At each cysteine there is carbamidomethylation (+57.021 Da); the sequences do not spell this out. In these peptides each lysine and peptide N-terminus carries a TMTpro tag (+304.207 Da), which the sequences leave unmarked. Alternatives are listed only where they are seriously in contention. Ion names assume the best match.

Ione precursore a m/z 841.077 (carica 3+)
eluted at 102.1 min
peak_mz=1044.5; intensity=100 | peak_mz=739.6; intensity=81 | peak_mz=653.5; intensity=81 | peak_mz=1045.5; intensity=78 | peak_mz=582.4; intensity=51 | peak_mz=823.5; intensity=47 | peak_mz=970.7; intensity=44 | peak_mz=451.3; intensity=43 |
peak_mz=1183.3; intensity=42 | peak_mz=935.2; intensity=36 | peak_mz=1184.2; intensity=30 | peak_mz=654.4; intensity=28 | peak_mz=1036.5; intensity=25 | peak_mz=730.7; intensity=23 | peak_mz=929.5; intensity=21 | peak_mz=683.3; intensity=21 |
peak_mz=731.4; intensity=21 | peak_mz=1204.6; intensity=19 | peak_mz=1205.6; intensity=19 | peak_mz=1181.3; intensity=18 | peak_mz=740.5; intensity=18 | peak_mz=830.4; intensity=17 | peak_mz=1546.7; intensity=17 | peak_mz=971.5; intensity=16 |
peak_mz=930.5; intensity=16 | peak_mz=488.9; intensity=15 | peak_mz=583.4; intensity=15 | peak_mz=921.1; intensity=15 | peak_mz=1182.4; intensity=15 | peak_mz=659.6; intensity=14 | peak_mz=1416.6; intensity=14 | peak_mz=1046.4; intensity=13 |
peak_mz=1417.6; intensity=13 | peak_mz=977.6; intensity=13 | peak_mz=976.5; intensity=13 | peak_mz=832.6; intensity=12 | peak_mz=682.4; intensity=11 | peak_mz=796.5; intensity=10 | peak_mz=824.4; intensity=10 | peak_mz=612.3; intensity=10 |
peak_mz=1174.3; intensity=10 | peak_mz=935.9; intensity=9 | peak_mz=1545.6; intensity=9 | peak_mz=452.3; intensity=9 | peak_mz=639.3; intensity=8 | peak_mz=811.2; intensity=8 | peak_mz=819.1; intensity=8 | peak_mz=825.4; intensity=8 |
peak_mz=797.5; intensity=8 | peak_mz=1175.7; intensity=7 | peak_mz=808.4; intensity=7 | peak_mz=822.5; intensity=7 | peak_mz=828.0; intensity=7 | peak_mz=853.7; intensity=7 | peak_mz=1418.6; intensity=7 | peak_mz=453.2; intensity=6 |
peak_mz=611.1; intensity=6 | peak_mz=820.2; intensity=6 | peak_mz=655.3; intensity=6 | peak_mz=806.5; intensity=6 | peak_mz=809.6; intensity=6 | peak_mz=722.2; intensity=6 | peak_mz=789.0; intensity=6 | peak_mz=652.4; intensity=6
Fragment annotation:
  451.3 y1 +K
  582.4 y2 +M
  653.5 y3 +A
  976.5 y5 +HW
  488.9 y5++
  659.6 y8++ +PDE
  739.6 y9++ +C
  612.3 b3 +SGY
  683.3 b4 +A
  830.4 b5 +F
  929.5 b6 +V
  1044.5 b7 +D
  1204.6 b8 +C
  1416.6 b10 +PD
  1545.6 b11 +E
  935.2 b13++ +HW
  970.7 b14++ +A
  822.5 y4-NH3
  452.3 y1 iso1
  583.4 y2 iso1
  654.4 y3 iso1
  930.5 b6 iso1
  1045.5 b7 iso1
  1417.6 b10 iso1
Shortlist:
#1 SGYAFVDCPDEHWAMK (confidence 0.99)
Mods: only the fixed ones
Molecular formula: C101[13C]14H167N23[15N]4O32S2
Calculated monoisotopic mass: 2520.2063 Da
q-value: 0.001
Measured neutral mass: 2520.209 Da

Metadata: Sample: Homo sapiens. The study asks which host proteins associate with Zika virus subgenomic flaviviral RNA (sfRNA) during infection. HEK293 cells expressing a BoxB-tagged sfRNA or a control RNA motif together with the BASU biotin ligase were infected with Zika virus or mock-infected, and biotinylated proteins were captured on streptavidin and quantified by isobaric-labelled LC-MS/MS. Recorded for this sample: strain: HEK293; material: streptavidin pulldown of cell lysate; extract: biotinylated proteins (BASU proximity labelling, streptavidin enrichment); mixed conditions: ZIKV sfRNA-BoxB or control RNA motif, Zika virus or mock infection. The protease used was trypsin. Spectra were recorded on Q Exactive HF using CID fragmentation. Fragments were measured at unit resolution, so match them within 0.5 m/z.